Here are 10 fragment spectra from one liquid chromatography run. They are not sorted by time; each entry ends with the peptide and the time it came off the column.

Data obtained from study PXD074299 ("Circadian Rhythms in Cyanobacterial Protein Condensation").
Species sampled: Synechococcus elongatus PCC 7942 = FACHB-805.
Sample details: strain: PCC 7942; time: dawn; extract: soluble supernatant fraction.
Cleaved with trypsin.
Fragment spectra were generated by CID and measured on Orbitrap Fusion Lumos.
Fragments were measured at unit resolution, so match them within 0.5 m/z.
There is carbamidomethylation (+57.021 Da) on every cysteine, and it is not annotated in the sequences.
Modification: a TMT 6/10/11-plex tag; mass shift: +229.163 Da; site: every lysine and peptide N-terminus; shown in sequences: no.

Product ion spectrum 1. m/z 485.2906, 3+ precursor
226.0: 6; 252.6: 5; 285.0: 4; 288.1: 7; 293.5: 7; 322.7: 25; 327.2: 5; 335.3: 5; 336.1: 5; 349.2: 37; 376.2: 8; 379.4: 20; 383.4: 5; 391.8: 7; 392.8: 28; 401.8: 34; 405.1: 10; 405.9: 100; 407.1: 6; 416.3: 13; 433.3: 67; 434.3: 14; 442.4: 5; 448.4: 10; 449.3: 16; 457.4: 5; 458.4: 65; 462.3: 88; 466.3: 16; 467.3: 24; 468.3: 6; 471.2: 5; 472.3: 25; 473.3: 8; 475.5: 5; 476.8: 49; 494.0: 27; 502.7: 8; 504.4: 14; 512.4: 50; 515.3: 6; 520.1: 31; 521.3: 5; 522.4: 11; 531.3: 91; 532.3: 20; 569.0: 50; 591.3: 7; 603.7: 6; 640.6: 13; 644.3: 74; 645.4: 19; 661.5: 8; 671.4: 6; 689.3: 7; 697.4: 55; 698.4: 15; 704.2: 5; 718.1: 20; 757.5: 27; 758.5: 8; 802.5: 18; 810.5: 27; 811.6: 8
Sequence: ELPQILDQLR
Posterior probability: 99%
Annotation: 288.1 is y2+ +LR; 416.3 is y3+ +Q; 531.3 is y4+ +D; 644.3 is y5+ +L; 322.7 is y5++; 757.5 is y6+ +I; 379.4 is y6++; 472.3 is b2+ +EL; 697.4 is b4+ +PQ; 810.5 is b5+ +I; 405.9 is b5++; 462.3 is b6++ +L; 520.1 is b7++ +D; 640.6 is b9++ +QL; 473.3 is b2+ M+1; 532.3 is y4+ M+1; 645.4 is y5+ M+1; 698.4 is b4+ M+1; 758.5 is y6+ M+1; 811.6 is b5+ M+1
Recorded at 84.4 min

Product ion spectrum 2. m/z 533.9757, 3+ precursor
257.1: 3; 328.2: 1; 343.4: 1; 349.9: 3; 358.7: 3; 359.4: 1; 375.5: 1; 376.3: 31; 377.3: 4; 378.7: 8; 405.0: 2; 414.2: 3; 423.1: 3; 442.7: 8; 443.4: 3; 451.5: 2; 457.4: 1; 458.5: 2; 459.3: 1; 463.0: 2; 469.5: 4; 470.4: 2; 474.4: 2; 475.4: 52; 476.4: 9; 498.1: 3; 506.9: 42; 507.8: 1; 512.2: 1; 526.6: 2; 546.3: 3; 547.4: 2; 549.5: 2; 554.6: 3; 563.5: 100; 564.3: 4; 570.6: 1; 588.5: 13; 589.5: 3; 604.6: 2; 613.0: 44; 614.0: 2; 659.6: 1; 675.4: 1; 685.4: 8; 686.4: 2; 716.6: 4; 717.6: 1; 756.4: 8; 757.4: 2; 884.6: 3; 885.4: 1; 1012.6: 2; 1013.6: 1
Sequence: NDPEAQQLVK
Posterior probability: 99%
Annotation: 376.3 is y1+ +K; 475.4 is y2+ +V; 588.5 is y3+ +L; 716.6 is y4+ +Q; 358.7 is y4++; 423.1 is y5++ +Q; 685.4 is b4+; 756.4 is b5+ +A; 378.7 is b5++; 884.6 is b6+ +Q; 442.7 is b6++; 1012.6 is b7+ +Q; 506.9 is b7++; 563.5 is b8++ +L; 613.0 is b9++ +V; 377.3 is y1+ M+1; 476.4 is y2+ M+1; 589.5 is y3+ M+1; 686.4 is b4+ M+1; 717.6 is y4+ M+1; 757.4 is b5+ M+1; 885.4 is b6+ M+1; 1013.6 is b7+ M+1
Recorded at 61.3 min

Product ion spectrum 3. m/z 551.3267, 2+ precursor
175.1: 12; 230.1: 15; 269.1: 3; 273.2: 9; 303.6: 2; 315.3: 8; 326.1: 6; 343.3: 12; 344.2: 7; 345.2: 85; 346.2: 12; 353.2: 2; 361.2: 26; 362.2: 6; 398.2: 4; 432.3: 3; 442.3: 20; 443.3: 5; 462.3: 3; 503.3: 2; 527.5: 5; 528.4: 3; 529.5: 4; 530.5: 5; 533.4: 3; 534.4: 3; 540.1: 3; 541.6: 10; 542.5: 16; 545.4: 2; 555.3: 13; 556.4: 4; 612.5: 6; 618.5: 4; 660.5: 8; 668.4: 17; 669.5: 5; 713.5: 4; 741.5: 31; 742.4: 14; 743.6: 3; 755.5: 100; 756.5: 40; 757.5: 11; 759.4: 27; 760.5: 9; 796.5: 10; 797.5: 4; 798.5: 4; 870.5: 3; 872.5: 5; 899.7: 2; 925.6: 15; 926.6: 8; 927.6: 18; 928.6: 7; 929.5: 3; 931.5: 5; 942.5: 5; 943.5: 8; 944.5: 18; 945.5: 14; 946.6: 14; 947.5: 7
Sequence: IVIGEGER
Posterior probability: 99%
Annotation: 175.1 is y1+ +R; 361.2 is y3+ +GE; 660.5 is y6+ +IGE; 759.4 is y7+ +V; 343.3 is b1+ +I; 442.3 is b2+ +V; 555.3 is b3+ +I; 612.5 is b4+ +G; 741.5 is b5+ +E; 798.5 is b6+ +G; 927.6 is b7+ +E; 315.3 is a1+; 527.5 is a3+; 713.5 is a5+; 542.5 is parent-H2O++; 362.2 is y3+ M+1; 443.3 is b2+ M+1; 556.4 is b3+ M+1; 742.4 is b5+ M+1; 760.5 is y7+ M+1; 928.6 is b7+ M+1
Recorded at 63.2 min

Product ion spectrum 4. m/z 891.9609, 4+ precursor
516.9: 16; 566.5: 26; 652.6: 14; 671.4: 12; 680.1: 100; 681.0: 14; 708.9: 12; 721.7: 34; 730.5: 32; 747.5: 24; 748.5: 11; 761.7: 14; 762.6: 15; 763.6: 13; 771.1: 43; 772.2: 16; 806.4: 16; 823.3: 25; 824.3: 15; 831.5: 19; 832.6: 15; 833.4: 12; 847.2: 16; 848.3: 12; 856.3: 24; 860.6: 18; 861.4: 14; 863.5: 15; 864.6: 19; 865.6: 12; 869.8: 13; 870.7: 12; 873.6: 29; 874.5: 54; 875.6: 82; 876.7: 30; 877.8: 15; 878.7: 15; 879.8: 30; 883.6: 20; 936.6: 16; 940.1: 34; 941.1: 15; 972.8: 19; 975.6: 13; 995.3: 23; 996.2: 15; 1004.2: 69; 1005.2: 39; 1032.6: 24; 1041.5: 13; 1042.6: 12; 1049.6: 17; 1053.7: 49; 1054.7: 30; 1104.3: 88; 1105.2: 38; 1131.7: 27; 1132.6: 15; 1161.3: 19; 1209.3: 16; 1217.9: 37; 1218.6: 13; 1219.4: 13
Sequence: GPYTVLDGVNLTVQEGEFICVIGHSGCGK
Posterior probability: 99%
Annotation: 874.5 is y6+; 652.6 is y10++; 847.2 is y13++ +EFI; 875.6 is y14++ +G; 940.1 is y15++ +E; 1004.2 is y16++ +Q; 1053.7 is y17++ +V; 1104.3 is y18++ +T; 1217.9 is y20++ +NL; 747.5 is b5+; 860.6 is b6+ +L; 975.6 is b7+ +D; 1032.6 is b8+ +G; 1131.7 is b9+ or b19++; 748.5 is b5+ M+1
Recorded at 93.7 min

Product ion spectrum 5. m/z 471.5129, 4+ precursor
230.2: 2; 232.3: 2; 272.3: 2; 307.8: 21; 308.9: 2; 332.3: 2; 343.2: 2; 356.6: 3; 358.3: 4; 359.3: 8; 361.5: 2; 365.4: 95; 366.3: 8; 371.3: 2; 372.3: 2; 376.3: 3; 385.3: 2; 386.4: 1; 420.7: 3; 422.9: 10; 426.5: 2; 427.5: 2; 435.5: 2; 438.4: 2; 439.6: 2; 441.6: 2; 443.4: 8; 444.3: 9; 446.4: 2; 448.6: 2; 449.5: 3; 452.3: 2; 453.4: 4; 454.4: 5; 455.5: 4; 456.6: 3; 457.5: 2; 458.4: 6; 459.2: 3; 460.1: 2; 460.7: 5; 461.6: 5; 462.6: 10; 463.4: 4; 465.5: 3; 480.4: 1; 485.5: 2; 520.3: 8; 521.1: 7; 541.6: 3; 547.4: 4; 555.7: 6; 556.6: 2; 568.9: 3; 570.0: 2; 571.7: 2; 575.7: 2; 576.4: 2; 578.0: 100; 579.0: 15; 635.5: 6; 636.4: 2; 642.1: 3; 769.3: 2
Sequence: RNTPLIDDDRPVSR
Posterior probability: 99%
Annotation: 458.4 is y4+; 307.8 is y5++ +R; 365.4 is y6++ +D; 422.9 is y7++ +D; 578.0 is b8++; 343.2 is y3-H2O+
Recorded at 56.3 min

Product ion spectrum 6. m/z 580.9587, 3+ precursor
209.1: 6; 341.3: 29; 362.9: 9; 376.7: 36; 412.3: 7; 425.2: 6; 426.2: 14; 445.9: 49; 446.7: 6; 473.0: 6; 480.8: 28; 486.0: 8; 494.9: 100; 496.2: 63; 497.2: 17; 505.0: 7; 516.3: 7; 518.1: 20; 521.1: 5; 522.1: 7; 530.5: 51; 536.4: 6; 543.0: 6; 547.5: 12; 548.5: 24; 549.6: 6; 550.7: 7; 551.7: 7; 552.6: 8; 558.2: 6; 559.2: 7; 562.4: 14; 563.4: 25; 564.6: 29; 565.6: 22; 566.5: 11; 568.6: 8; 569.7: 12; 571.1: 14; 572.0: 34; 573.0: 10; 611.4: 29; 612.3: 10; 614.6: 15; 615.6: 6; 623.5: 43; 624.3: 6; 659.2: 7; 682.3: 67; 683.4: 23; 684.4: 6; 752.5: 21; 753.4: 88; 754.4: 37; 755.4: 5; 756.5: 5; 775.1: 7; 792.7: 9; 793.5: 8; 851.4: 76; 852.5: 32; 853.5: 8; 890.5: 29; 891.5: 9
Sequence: HEQGAVHAADAYSR
Posterior probability: 99%
Annotation: 425.2 is y3+ +YSR; 496.2 is y4+ +A; 611.4 is y5+ +D; 682.3 is y6+ +A; 753.4 is y7+ +A; 890.5 is y8+ +H; 445.9 is y8++; 559.2 is y11++ +GAV; 341.3 is b4++; 752.5 is b5+ +A; 376.7 is b5++; 851.4 is b6+ +V; 426.2 is b6++; 494.9 is b7++ +H; 530.5 is b8++ +A; 623.5 is y12++ or b10++; 497.2 is y4+ M+1; 612.3 is y5+ M+1; 683.4 is y6+ M+1; 754.4 is y7+ M+1; 852.5 is b6+ M+1; 891.5 is y8+ M+1
Recorded at 51.7 min

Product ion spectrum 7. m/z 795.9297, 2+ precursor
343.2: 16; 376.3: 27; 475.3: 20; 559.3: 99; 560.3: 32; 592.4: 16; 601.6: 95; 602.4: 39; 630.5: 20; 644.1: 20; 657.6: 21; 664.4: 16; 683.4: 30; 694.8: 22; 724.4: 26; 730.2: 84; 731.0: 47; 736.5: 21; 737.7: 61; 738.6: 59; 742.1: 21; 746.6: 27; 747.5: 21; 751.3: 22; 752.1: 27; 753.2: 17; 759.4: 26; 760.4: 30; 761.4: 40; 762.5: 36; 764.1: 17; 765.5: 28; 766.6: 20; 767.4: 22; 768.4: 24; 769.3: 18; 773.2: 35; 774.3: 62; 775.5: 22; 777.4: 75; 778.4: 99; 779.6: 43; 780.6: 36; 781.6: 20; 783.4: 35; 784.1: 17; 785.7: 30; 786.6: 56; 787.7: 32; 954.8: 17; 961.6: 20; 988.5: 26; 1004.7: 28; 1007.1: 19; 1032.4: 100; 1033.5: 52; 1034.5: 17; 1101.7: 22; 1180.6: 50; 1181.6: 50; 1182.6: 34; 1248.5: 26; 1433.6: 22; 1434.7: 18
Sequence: LTDAMVQLWER
Posterior probability: 99%
Annotation: 961.6 is y7+; 1032.4 is y8+ +A; 1248.5 is y10+ +TD; 343.2 is b1+ +L; 559.3 is b3+ +TD; 630.5 is b4+ +A; 761.4 is b5+ +M; 988.5 is b7+ +VQ; 1101.7 is b8+ +L; 786.6 is parent-H2O++; 560.3 is b3+ M+1; 1033.5 is y8+ M+1
Recorded at 88.9 min

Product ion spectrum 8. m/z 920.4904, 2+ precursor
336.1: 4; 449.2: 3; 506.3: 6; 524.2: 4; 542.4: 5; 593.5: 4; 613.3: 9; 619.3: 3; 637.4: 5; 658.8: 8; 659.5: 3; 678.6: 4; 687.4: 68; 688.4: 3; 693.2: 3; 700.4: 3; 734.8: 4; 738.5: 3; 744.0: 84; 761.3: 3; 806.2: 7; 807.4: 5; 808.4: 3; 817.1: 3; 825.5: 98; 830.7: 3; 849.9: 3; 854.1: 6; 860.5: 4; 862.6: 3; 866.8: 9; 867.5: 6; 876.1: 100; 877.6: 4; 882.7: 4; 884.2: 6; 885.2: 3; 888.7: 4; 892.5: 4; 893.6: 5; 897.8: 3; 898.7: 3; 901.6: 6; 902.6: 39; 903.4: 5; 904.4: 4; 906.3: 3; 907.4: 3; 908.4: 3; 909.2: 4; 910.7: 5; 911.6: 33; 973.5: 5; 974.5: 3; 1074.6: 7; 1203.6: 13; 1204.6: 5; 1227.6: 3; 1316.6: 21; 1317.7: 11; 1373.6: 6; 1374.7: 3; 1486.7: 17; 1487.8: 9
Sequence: QALASCLTELGLYTA
Posterior probability: 99%
Annotation: 637.4 is y6+; 867.5 is y8+ +TE; 1227.6 is y11+ +SCL; 542.4 is b3+ +QAL; 613.3 is b4+ +A; 700.4 is b5+ +S; 860.5 is b6+ +C; 973.5 is b7+ +L; 1074.6 is b8+ +T; 1203.6 is b9+ +E; 1316.6 is b10+ +L; 1373.6 is b11+ +G; 1486.7 is b12+ +L; 336.1 is y3-H2O+; 449.2 is y4-H2O+; 619.3 is y6-H2O+; 911.6 is parent-H2O++; 974.5 is b7+ M+1; 1204.6 is b9+ M+1; 1317.7 is b10+ M+1; 1374.7 is b11+ M+1; 1487.8 is b12+ M+1
Recorded at 92.1 min

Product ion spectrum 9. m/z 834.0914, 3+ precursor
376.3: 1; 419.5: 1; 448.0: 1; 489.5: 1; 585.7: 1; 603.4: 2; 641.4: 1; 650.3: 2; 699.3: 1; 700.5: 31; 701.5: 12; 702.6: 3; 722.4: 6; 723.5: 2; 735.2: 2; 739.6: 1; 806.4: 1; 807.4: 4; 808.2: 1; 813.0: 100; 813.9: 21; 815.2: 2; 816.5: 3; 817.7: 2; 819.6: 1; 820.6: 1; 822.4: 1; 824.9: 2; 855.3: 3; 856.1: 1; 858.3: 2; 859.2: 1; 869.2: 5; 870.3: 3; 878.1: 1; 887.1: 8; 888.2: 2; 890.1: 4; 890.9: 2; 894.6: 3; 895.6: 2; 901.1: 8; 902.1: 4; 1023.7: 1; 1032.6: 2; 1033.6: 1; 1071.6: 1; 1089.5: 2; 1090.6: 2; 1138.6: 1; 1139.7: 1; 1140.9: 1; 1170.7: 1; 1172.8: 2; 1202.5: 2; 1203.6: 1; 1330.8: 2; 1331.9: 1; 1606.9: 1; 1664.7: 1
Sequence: ETFDM(ox)YGIQFEGHPNLK
Posterior probability: 99%
Annotation: 603.4 is y3+ +NLK; 700.5 is y4+ +P; 894.6 is y6+ +GH; 650.3 is y9++ +QFE; 735.2 is y11++ +GI; 816.5 is y12++ +Y; 890.1 is y13++ +M(ox); 722.4 is b4+; 1202.5 is b8+; 901.1 is b13++; 807.4 is y12-H2O++; 701.5 is y4+ M+1; 723.5 is b4+ M+1; 895.6 is y6+ M+1; 1203.6 is b8+ M+1
Recorded at 74.2 min

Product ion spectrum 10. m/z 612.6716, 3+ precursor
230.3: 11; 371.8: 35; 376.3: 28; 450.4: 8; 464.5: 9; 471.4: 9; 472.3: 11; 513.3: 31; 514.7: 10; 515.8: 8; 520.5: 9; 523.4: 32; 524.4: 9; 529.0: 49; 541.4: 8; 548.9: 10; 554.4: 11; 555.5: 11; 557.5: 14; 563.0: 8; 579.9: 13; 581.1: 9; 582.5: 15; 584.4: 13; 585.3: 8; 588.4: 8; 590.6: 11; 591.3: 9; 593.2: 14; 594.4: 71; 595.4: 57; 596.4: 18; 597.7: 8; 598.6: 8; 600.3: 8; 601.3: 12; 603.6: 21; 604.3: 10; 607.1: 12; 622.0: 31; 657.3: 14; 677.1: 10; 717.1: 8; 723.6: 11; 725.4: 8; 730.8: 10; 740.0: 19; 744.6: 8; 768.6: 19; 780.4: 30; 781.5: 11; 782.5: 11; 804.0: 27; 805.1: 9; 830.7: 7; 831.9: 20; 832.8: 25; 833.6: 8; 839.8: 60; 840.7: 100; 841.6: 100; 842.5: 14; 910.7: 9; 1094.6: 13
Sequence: AGLRDGQEGEAFK
Posterior probability: 99%
Annotation: 376.3 is y1+ +K; 523.4 is y2+ +F; 594.4 is y3+ +A; 780.4 is y5+ +GE; 1094.6 is y8+ +GQE; 740.0 is y11++ +LRD; 768.6 is y12++ +G; 471.4 is b3+ +AGL; 371.8 is b5++ +RD; 464.5 is b7++ +GQ; 529.0 is b8++ +E; 557.5 is b9++ +G; 622.0 is b10++ +E; 657.3 is b11++ +A; 725.4 is b5-NH3+; 524.4 is y2+ M+1; 781.5 is y5+ M+1
Recorded at 60.4 min